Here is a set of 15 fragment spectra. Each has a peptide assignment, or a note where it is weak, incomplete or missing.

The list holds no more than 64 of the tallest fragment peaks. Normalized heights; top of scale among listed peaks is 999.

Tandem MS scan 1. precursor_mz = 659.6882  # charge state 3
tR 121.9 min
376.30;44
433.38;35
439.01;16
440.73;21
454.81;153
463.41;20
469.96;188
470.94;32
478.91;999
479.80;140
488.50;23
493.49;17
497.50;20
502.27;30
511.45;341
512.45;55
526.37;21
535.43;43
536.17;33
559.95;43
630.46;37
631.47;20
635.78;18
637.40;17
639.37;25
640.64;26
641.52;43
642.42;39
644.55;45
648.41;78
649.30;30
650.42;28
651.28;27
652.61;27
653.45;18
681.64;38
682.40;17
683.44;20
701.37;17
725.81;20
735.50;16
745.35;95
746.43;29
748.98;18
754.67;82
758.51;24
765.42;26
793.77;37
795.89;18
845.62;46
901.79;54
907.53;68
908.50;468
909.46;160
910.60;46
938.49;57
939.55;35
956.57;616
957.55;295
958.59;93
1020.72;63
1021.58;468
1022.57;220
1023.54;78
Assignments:
ion	m/z
b6++	454.81
y8-H2O++	469.96
y8++	478.91
b7++	511.45
y9++	535.43
b5+	745.35
b5+ isotope	746.43
y6+	758.51
b6+	908.50
b6+ isotope	909.46
y8+	956.57
y8+ isotope	957.55
b7+	1021.58
b7+ isotope	1022.57
Putative peptide: [+229.1629]-IAQ[+0.9840]SDYIPTQQDVLR
Confidence: strong
Modifications: a TMT 6/10/11-plex tag on the N-terminus and deamidation on Q3
From protein: Guanine nucleotide-binding protein G(i) subunit alpha-2 (GNAI2, P04899)
Location: 163-177
Precursor neutral mass: 1976.043 Da
Residues the ladder does not order: I1-D5, P8-T9, Q10-R15

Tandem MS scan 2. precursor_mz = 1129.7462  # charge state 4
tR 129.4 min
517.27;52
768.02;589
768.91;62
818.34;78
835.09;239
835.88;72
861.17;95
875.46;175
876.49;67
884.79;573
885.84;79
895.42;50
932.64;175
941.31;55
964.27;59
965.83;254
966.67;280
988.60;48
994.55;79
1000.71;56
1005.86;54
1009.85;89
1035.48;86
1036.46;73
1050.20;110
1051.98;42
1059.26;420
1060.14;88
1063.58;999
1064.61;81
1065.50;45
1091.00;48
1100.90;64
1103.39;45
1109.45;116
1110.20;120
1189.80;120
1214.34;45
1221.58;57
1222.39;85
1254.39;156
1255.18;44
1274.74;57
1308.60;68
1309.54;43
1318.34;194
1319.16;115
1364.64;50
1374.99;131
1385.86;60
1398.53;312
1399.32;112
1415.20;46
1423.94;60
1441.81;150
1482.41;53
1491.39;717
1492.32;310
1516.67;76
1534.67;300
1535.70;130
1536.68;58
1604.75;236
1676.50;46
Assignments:
ion	m/z
b2+	517.27
y14++	768.02
y7+	818.34
b13++	835.09
y15++	861.17
y8+	875.46
y8+ isotope	876.49
b14++	884.79
b15++	965.83
b16++	1009.85
y9+	1035.48
b17-H2O++	1050.20
b17++	1059.26
b18++	1109.45
b19++	1189.80
y11+	1221.58
b20++	1254.39
y12+	1308.60
y12+ isotope	1309.54
b21++	1318.34
y23++	1374.99
b22++	1398.53
y24-H2O++	1415.20
b23++	1491.39
y14-H2O+	1516.67
y14+	1534.67
y14+ isotope	1535.70
b27++	1676.50
Putative peptide: [+229.1629]-WTPPQDSGGREDIVYSVTC[+57.0215]EQC[+57.0215]WPESGEC[+57.0215]GPC[+57.0215]EASVR selected as M+1
Confidence: moderate
Also possible: [+229.1629]-WTPPQDSGGREDIVYSVTC[+57.0215]EQ[+0.9840]C[+57.0215]WPESGEC[+57.0215]GPC[+57.0215]EASVR - very weak; [+229.1629]-WTPPQ[+0.9840]DSGGREDIVYSVTC[+57.0215]EQC[+57.0215]WPESGEC[+57.0215]GPC[+57.0215]EASVR - very weak
From protein: Ephrin type-A receptor 2 (EPHA2, P29317)
Location: 348-384
Precursor neutral mass: 4514.956 Da (M+1 peak)

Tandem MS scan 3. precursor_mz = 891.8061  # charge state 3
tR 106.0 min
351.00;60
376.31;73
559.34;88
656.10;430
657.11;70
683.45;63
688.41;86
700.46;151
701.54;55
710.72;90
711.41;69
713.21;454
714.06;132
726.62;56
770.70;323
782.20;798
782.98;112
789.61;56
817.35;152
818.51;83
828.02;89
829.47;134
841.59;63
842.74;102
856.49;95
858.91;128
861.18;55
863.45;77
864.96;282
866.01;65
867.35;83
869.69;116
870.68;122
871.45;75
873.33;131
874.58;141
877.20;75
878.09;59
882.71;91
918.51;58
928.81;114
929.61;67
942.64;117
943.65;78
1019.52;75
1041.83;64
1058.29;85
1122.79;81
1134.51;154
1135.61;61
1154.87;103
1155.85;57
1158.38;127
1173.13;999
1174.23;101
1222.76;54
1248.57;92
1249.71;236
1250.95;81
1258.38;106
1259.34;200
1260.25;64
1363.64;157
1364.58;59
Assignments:
ion	m/z
y4++	351.00
y1+	376.31
b3+	559.34
y10++	656.10
y4-NH3+	683.45
b4+	688.41
y4+	700.46
y4+ isotope	701.54
b11++	710.72
y11++	713.21
y12++	770.70
b5+	817.35
b5+ isotope	818.51
y13++	828.02
y5+	829.47
y14-H2O++	869.69
b6+	918.51
y6+	942.64
y6+ isotope	943.65
b7+	1019.52
y7+	1041.83
y17++	1058.29
y18++	1122.79
y8+	1154.87
y8+ isotope	1155.85
y19++	1158.38
b9+	1248.57
b10+	1363.64
b10+ isotope	1364.58
Putative peptide: [+229.1629]-EAEEETTNDN[+0.9840]GVLVLEPARK[+229.1629]
Confidence: moderate
Also possible: [+229.1629]-EAEEETTN[+0.9840]DNGVLVLEPARK[+229.1629] - very weak
From protein: Cell surface glycoprotein MUC18 (MCAM, P43121)
Location: 293-312
Precursor neutral mass: 2672.396 Da

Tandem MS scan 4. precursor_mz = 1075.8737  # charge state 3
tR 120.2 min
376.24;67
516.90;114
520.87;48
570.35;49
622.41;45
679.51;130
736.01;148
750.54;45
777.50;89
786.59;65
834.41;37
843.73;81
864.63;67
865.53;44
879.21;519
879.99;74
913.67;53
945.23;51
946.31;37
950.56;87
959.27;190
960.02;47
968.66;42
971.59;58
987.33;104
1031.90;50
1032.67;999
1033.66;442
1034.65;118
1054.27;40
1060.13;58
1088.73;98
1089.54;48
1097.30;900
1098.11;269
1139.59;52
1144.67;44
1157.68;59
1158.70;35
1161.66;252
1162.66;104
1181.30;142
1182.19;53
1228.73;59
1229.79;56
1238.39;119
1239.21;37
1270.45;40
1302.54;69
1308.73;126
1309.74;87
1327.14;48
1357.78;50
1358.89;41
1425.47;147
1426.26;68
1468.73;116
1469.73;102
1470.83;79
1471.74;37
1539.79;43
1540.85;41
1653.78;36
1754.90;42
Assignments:
ion	m/z
y1+	376.24
y7++	516.90
y3+	622.41
b10++	679.51
b11++	736.01
y4+	750.54
b12-H2O++	777.50
b12++	786.59
b13++	843.73
y5+	864.63
y5+ isotope	865.53
b14++	879.21
b15++	959.27
b6+	971.59
y7+ or b16++	1032.67
b17++	1097.30
b8-H2O+	1139.59
y8-NH3+	1144.67
b8+	1157.68
b8+ isotope	1158.70
y8+	1161.66
y8+ isotope	1162.66
b19++	1181.30
b9+	1228.73
b9+ isotope	1229.79
b20++	1238.39
y9+	1308.73
y9+ isotope	1309.74
b10+	1357.78
b10+ isotope	1358.89
b23++	1425.47
y10+	1468.73
y10+ isotope	1469.73
b11+	1470.83
b11+ isotope	1471.74
y11+	1539.79
y11+ isotope	1540.85
y12+	1653.78
y13+	1754.90
Putative peptide: [+229.1629]-AYHEQLSVAEITNAC[+57.0215]FEPANQM[+15.9949]VK[+229.1629] selected as M+1
Confidence: moderate
Also possible: [+229.1629]-AYHEQLSVAEITN[+0.9840]AC[+57.0215]FEPANQM[+15.9949]VK[+229.1629] - very weak
Precursor neutral mass: 3224.599 Da (M+1 peak)

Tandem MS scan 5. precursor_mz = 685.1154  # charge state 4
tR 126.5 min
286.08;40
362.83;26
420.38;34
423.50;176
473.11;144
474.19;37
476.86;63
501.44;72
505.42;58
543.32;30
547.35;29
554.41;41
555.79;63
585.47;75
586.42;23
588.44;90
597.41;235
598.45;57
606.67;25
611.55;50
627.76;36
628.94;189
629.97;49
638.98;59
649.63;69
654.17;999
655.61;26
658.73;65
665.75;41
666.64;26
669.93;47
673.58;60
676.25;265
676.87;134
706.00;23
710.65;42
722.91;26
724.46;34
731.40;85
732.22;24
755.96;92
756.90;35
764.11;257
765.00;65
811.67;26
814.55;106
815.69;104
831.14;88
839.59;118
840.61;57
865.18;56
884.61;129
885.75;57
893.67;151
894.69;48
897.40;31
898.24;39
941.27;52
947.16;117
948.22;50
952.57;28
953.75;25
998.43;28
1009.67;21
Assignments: nothing assigned
Putative peptide: no reliable match
Precursor neutral mass: 2736.432 Da

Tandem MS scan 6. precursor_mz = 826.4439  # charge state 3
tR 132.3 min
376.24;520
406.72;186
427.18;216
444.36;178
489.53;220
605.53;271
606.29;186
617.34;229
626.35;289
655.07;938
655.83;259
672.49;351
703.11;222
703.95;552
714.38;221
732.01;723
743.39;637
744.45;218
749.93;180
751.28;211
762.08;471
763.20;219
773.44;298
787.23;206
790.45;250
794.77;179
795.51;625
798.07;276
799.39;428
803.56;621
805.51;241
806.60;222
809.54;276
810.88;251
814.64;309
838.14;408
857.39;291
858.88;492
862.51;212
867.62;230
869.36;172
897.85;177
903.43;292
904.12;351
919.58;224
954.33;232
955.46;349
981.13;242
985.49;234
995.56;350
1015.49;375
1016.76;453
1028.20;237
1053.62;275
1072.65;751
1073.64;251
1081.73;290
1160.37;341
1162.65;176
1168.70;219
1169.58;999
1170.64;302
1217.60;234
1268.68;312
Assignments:
ion	m/z
y1+	376.24
y4++	406.72
b2+	444.36
y8++	605.53
y3+	626.35
y9++	655.07
b4+	672.49
b5+	743.39
b5+ isotope	744.45
y11++	762.08
y14++	903.43
b7+	955.46
y7+	1081.73
b9+	1169.58
b9+ isotope	1170.64
b10+	1268.68
Putative peptide: [+229.1629]-VDIN[+0.9840]APDVDVQGPDWHLK[+229.1629]
Confidence: strong
Modifications: a TMT 6/10/11-plex tag on the N-terminus, deamidation on N4 and a TMT 6/10/11-plex tag on K18
From protein: Neuroblast differentiation-associated protein AHNAK (AHNAK, Q09666)
Precursor neutral mass: 2476.310 Da
Residues the ladder does not order: V1-D2, I3-N4, P6-D7, V8-D9, G12-D14, H16-L17

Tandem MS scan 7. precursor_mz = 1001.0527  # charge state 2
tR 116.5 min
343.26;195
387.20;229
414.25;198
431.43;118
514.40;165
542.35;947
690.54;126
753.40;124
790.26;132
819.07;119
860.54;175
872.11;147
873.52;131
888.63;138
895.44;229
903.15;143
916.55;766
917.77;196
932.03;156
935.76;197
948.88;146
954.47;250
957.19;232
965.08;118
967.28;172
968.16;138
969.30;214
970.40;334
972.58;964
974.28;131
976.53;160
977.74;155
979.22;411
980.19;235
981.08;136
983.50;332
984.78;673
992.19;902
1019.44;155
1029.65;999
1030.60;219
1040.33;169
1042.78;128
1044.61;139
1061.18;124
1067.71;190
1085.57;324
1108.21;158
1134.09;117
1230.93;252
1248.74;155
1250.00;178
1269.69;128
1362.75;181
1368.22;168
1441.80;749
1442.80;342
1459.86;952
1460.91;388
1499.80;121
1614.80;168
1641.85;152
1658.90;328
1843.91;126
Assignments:
ion	m/z
b1+	343.26
y3+	387.20
b2+	414.25
a3+	514.40
b3+	542.35
b5+	753.40
a6+	888.63
b6+	916.55
y8-H2O+	954.47
y8+	972.58
p-H2O++	992.19
b7+	1029.65
b7+ isotope	1030.60
y9-H2O+	1067.71
y9+	1085.57
y10+	1248.74
y11+	1362.75
y12+	1459.86
y12+ isotope	1460.91
b11+	1499.80
b12+	1614.80
y14-NH3+	1641.85
y14+	1658.90
Putative peptide: [+229.1629]-IAQPNYIP[+15.9949]TQQDVLR
Confidence: moderate
Precursor neutral mass: 2000.091 Da

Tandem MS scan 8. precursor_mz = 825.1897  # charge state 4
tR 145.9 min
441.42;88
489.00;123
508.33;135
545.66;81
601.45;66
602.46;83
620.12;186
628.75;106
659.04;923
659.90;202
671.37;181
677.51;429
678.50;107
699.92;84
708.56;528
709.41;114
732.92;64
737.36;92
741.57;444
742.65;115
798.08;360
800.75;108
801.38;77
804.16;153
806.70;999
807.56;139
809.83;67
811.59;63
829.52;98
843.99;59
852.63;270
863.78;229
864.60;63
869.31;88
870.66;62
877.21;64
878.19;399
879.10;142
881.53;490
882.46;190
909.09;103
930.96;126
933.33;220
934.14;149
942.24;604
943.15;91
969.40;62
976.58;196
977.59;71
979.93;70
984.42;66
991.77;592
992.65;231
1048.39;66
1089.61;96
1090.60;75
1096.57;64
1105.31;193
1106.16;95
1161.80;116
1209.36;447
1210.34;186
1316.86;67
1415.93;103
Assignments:
ion	m/z
y7++	441.42
y4+	508.33
y8++	620.12
y13+++	628.75
b10++	659.04
y5+	671.37
y9++	677.51
b11++	708.56
y16+++	737.36
y10++	741.57
y11++	798.08
b6-H2O+	811.59
b6+	829.52
b13++	852.63
y12++	878.19
y7+	881.53
y7+ isotope	882.46
b14++	909.09
y13++	942.24
b7+	976.58
b7+ isotope	977.59
y14++	991.77
y15++	1048.39
b8+	1089.61
b8+ isotope	1090.60
y16++	1105.31
y17++	1161.80
b17++	1209.36
b10+	1316.86
b11+	1415.93
Putative peptide: [+229.1629]-GDLENAFLNLVQC[+57.0215]IQN[+0.9840]K[+229.1629]PLYFADR
Confidence: strong
Modifications: a TMT 6/10/11-plex tag on the N-terminus, carbamidomethylation on C13, deamidation on N16 and a TMT 6/10/11-plex tag on K17
From protein: Annexin A2 (ANXA2, P07355)
Location: 250-273
Precursor neutral mass: 3296.730 Da
Residues the ladder does not order: G1-A6, P18-L19, F21-R24

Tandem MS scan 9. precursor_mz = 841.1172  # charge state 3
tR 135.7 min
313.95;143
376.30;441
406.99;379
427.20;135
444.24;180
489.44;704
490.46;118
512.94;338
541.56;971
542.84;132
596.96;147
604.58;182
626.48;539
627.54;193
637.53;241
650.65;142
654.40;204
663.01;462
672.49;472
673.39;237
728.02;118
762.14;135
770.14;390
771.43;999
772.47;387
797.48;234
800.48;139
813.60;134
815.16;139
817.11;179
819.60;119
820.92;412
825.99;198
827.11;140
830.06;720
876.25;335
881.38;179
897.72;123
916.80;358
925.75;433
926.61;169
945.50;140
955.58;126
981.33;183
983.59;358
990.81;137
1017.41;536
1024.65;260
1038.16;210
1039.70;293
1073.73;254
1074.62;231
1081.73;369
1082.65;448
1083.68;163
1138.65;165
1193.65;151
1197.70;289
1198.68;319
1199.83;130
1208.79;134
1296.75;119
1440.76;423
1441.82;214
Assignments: nothing assigned
Putative peptide: no reliable match
Precursor neutral mass: 2520.330 Da

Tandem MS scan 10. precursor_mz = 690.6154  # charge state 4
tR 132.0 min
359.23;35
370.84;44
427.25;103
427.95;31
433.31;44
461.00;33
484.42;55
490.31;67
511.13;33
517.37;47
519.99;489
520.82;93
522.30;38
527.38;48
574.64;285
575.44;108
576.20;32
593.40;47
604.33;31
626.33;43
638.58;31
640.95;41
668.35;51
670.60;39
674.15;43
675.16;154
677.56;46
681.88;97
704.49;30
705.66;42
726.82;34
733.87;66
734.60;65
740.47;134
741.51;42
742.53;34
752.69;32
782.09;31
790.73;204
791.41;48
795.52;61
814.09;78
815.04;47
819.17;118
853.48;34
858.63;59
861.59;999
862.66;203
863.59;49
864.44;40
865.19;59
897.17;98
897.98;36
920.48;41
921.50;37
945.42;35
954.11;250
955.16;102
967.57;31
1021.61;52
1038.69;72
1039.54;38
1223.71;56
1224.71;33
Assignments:
ion	m/z
b6++	427.25
b8++	519.99
b3+	527.38
y3+	604.33
b5+	740.47
b5+ isotope	741.51
y4+	790.73
b6+	853.48
y13++	861.59
y14++	897.17
y15++	954.11
b7+	967.57
b8-NH3+	1021.61
b8+	1038.69
b8+ isotope	1039.54
Putative peptide: [+229.1629]-APEVNLNAPDVDVHGPDWN[+0.9840]LK[+229.1629]
Confidence: moderate
Precursor neutral mass: 2758.432 Da

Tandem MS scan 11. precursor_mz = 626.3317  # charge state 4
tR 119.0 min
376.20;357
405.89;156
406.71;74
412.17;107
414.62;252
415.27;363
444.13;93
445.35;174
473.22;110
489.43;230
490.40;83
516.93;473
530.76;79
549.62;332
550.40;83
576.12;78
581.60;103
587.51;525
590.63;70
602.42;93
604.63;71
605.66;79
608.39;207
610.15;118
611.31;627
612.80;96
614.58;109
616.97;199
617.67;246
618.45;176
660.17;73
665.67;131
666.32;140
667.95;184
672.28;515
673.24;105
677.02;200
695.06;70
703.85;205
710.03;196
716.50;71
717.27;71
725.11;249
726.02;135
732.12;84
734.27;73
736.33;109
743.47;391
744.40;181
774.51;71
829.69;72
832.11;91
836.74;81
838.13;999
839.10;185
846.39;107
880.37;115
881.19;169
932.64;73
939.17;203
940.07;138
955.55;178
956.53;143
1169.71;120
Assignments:
ion	m/z
y1+	376.20
y2+	489.43
y2+ isotope	490.40
y11+++	516.93
y13+++	587.51
y14+++	611.31
b16+++ or b4+	672.28
y10++	725.11
b12++	732.12
b5+	743.47
b5+ isotope	744.40
y11++	774.51
y12++	832.11
b14++	838.13
y13++	880.37
b15++	939.17
b7+	955.55
b9+	1169.71
Putative peptide: [+229.1629]-VDIDAPDVDVHGPDW[+15.9949]HLK[+229.1629]
Confidence: moderate
Also possible: [+229.1629]-VDIDAPDVDVHGP[+15.9949]DWHLK[+229.1629] - very weak
Precursor neutral mass: 2501.298 Da

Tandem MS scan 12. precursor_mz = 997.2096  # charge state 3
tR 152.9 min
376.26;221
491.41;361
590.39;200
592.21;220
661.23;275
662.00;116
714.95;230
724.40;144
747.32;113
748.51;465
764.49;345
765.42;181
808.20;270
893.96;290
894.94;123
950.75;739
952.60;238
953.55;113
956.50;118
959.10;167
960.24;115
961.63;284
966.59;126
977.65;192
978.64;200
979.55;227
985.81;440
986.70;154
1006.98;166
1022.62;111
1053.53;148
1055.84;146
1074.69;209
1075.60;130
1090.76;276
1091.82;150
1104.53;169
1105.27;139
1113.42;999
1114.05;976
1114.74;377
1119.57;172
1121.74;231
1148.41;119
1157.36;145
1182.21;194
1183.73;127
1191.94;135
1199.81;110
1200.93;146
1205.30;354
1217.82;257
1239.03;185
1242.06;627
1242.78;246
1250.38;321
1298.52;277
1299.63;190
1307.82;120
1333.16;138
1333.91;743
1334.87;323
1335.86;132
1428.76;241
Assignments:
ion	m/z
y1+	376.26
y2+	491.41
y3+	592.21
y12-H2O++ or b11++	714.95
b5+ or y12++	724.40
y5+	764.49
y5+ isotope	765.42
b13++	808.20
b15++	893.96
b16++	950.75
b7+	952.60
b7+ isotope	953.55
y7+	977.65
b17++	1006.98
b8+	1053.53
y8+	1090.76
y8+ isotope	1091.82
b19++	1113.42
b9-NH3+	1183.73
b21++	1199.81
y10-H2O+	1242.78
b22++	1250.38
b23++	1307.82
b11+	1428.76
Putative peptide: [+229.1629]-GVPQIEVTFDIDAN[+0.9840]GILNVTATDK[+229.1629]
Confidence: strong
Modifications: a TMT 6/10/11-plex tag on the N-terminus, deamidation on N14 and a TMT 6/10/11-plex tag on K24
Precursor neutral mass: 2988.607 Da
Residues the ladder does not order: G1-V7, F9-I11, D12-A13, N14-G15, N18-V19, T20-A21

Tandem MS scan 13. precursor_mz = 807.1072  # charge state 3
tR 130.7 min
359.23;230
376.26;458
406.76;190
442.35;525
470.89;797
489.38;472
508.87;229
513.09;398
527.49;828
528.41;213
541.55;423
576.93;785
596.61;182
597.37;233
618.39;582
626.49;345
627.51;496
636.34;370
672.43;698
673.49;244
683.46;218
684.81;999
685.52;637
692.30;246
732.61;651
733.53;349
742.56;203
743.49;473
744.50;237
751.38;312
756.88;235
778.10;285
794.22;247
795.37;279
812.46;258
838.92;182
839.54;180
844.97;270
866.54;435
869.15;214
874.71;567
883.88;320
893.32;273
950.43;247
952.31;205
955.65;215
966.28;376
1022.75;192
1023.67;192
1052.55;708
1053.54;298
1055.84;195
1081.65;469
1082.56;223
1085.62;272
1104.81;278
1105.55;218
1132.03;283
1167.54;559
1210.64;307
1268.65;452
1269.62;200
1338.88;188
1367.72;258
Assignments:
ion	m/z
y1-NH3+	359.23
y1+	376.26
y4++	406.76
y2+	489.38
y12+++	527.49
y7++	541.55
y3+	626.49
b4+	672.43
b4+ isotope	673.49
y10++	683.46
b5+	743.49
b5+ isotope	744.50
y4+	812.46
y13++	838.92
y14++	874.71
b7+	955.65
b16++	966.28
b17++	1022.75
y7+	1081.65
y7+ isotope	1082.56
b10+	1210.64
b11+	1338.88
Putative peptide: [+229.1629]-VDIN[+0.9840]APDVGVQGPDWHLK[+229.1629]
Confidence: strong
Modifications: a TMT 6/10/11-plex tag on the N-terminus, deamidation on N4 and a TMT 6/10/11-plex tag on K18
From protein: Neuroblast differentiation-associated protein AHNAK (AHNAK, Q09666)
Location: 2620-2637
Precursor neutral mass: 2418.300 Da
Residues the ladder does not order: V1-N4, G9-V10, G12-D14

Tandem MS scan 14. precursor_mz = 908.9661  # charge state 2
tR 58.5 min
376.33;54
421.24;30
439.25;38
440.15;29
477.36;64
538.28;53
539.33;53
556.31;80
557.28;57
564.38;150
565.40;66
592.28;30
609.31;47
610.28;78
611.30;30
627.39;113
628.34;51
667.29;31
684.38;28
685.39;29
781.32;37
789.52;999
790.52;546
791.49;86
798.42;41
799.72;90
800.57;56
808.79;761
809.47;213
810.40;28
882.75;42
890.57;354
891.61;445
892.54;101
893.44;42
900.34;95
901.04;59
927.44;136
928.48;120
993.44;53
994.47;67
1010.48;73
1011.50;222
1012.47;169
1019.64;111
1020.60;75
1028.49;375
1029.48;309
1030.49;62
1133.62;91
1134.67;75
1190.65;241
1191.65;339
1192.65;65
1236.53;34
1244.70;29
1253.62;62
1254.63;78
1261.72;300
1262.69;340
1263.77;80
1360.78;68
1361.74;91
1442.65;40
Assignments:
ion	m/z
y1+	376.33
b5-H2O+	439.25
y2+	477.36
b6-H2O+	538.28
b6+	556.31
y3+	564.38
y3+ isotope	565.40
b7-H2O+	609.31
b7-NH3+	610.28
b7-NH3+ isotope	611.30
b7+	627.39
b7+ isotope	628.34
b8-NH3+	667.29
b8+	684.38
b9-NH3+	781.32
y6+	789.52
y6+ isotope	790.52
b9+	798.42
y15-H2O++	799.72
y15++	808.79
y7+	890.57
p-H2O++	900.34
b10+	927.44
b11-H2O+	1010.48
b11-NH3+	1011.50
b11-NH3+ isotope	1012.47
y8+	1019.64
y8+ isotope	1020.60
b11+	1028.49
b11+ isotope	1029.48
y9+	1133.62
y9+ isotope	1134.67
y10+	1190.65
b14-NH3+	1236.53
y11-NH3+	1244.70
b14+	1253.62
y11+	1261.72
y12+	1360.78
Putative peptide: SNPSAVAGNETPGASTK[+229.1629]
Confidence: very strong
Modifications: a TMT 6/10/11-plex tag on K17
From protein: Tight junction protein 2 (TJP2, Q9UDY2)
Location: 1017-1033
Precursor neutral mass: 1815.918 Da
Residues the ladder does not order: S1-N2, P3-A5, P12-A14

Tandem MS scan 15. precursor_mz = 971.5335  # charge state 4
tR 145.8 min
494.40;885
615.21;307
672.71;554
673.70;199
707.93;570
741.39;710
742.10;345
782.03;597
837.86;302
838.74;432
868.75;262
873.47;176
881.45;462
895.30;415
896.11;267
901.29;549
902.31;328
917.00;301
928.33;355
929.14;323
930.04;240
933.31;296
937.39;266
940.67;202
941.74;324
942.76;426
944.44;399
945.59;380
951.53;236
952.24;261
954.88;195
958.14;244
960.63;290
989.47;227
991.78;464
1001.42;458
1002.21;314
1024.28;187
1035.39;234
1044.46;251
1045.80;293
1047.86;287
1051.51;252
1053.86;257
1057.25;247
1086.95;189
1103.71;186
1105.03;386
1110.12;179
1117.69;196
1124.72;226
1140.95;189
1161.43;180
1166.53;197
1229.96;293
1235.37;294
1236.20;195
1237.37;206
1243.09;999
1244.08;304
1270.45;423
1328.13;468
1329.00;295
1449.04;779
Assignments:
ion	m/z
b5++	494.40
b8++	672.71
b9++	707.93
y7+	881.45
b12++	895.30
y13++	941.74
b13++	951.53
y14++	991.78
b14++	1001.42
y16++	1105.03
y18++	1235.37
b26+++	1237.37
y19++	1270.45
y20++	1328.13
y22++	1449.04
Putative peptide: [+229.1629]-EVK[+229.1629]GDLENAFLNLVQC[+57.0215]IQN[+0.9840]K[+229.1629]PLYFADR
Confidence: weak
Also possible: [+229.1629]-EVK[+229.1629]GDLENAFLNLVQC[+57.0215]IQ[+0.9840]NK[+229.1629]PLYFADR - very weak; [+229.1629]-EVK[+229.1629]GDLENAFLN[+0.9840]LVQC[+57.0215]IQNK[+229.1629]PLYFADR - very weak; [+229.1629]-EVK[+229.1629]GDLEN[+0.9840]AFLNLVQC[+57.0215]IQNK[+229.1629]PLYFADR - very weak
From protein: Annexin A2 (ANXA2, P07355)
Location: 247-273
Precursor neutral mass: 3882.105 Da

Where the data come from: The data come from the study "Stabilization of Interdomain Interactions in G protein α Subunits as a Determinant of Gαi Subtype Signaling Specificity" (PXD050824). Biological source: Homo sapiens. Peptides were produced with trypsin as the protease. Fragment spectra were generated by CID and measured on Orbitrap Fusion. Fragment m/z values are accurate only to about 0.5.